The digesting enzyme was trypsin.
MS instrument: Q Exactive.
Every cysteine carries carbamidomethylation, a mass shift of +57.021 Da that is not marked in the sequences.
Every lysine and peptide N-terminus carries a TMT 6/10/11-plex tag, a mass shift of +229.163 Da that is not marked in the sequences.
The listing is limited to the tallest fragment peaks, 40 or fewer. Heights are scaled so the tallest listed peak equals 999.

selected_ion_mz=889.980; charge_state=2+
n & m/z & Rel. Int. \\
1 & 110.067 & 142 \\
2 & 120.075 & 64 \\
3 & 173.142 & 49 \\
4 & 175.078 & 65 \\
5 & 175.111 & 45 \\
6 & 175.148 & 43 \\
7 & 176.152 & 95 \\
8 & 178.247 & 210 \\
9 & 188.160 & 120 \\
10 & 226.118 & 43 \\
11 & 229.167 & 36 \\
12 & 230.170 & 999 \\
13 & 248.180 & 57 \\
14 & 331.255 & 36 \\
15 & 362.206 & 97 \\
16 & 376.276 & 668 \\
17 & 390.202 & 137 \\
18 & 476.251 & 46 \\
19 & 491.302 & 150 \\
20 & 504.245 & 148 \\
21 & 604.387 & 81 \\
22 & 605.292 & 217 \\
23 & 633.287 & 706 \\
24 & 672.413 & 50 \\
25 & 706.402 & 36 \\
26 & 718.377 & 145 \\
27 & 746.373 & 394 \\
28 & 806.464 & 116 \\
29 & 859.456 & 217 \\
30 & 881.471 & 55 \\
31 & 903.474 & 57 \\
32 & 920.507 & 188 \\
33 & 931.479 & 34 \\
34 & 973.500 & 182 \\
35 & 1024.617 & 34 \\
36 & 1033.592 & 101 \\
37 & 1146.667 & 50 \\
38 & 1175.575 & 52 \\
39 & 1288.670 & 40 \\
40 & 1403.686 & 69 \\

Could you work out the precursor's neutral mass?
First m/z − 1.00728, then × 2: 1777.945 Da.

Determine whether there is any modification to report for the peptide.
Yes. Present: oxidation on W7.

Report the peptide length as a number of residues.
It contains 10 residues.

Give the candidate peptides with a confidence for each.
CNEIINW(ox)LDK
Estimated probability: 0.90
Runners-up: -

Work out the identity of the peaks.
intact tag = 230.170 | b3 = 633.287 | y1 = 376.276 | b4 = 746.373 | b5 = 859.456 | a3 = 605.292 | y5 = 920.507 | b6 = 973.500 | y2 = 491.302 | b2 = 504.245 | a4 = 718.377 | b1 = 390.202 | y4 = 806.464 | y6 = 1033.592 | a1 = 362.206 | y3 = 604.387 | b9 = 1403.686 | y5-NH3 = 903.474 | precursor-NH3^2 = 881.471 | b7 = 1175.575 | y7 = 1146.667 | a2 = 476.251 | b8 = 1288.670

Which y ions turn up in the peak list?
y1, y2, y3, y4, y5, y6 and y7.